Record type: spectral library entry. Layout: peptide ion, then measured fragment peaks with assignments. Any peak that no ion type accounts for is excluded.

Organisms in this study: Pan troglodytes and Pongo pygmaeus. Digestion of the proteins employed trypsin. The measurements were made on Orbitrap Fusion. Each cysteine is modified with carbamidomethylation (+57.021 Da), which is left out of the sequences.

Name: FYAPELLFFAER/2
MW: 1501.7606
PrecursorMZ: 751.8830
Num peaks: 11
136.076 481 immonium Y
175.122 240 y1
283.147 481 a2
311.138 581 b2
453.272 240 int. PELL
669.339 514 y5
782.433 722 y6
895.513 999 y7
1024.544 962 y8
1121.601 724 y9
1192.613 361 y10
Estimated confidence: 99%